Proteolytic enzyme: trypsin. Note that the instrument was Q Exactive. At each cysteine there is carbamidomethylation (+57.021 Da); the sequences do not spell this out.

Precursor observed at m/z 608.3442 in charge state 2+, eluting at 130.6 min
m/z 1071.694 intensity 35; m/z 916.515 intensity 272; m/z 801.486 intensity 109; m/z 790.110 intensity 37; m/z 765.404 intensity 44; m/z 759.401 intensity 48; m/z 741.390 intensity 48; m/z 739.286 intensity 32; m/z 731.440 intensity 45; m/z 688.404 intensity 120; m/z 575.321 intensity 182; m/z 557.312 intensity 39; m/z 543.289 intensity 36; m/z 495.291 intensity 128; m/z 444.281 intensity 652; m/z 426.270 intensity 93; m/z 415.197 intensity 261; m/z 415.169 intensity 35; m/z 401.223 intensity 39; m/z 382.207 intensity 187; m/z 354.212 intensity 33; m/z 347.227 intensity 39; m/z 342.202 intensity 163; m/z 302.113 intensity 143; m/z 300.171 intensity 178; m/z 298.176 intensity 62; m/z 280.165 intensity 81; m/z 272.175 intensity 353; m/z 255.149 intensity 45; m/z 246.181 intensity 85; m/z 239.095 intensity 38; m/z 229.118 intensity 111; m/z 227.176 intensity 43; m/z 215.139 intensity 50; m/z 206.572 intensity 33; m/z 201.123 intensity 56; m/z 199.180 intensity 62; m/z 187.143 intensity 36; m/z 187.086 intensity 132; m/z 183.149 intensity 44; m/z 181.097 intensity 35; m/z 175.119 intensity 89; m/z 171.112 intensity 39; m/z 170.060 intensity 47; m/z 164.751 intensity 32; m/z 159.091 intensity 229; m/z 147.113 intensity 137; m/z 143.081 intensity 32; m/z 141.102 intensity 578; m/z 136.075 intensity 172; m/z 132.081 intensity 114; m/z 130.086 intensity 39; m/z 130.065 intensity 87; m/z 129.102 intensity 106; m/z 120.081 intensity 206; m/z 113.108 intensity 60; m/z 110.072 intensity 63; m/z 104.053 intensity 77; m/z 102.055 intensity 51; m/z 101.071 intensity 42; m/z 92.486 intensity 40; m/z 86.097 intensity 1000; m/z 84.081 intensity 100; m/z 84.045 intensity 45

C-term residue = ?
That is lysine (K).

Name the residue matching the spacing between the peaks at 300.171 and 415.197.
The difference is 115.026, which corresponds to aspartate (D), residue mass 115.027.

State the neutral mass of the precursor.
Mass (neutral) 1214.674 Da, computed as (m/z − 1.00728) × 2.

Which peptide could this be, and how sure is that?
LWDLLMPTVK
Confidence in the match: 99%

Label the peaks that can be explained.
  84.081 immonium K-NH3
  86.097 immonium L/I
  104.053 immonium M
  129.102 y1-H2O
  130.086 y1-NH3
  147.113 y1
  159.091 immonium W
  199.180 internal LL-CO
  201.123 internal TV
  227.176 internal LL
  229.118 internal DL
  246.181 y2
  272.175 a2
  280.165 internal PTV-H2O
  298.176 internal PTV
  300.171 b2
  302.113 internal WD
  342.202 internal DLL
  347.227 y3
  415.197 b3
  426.270 y4-H2O
  444.281 y4
  543.289 y9-NH3++
  557.312 y5-H2O
  575.321 y5
  688.404 y6
  801.486 y7
  916.515 y8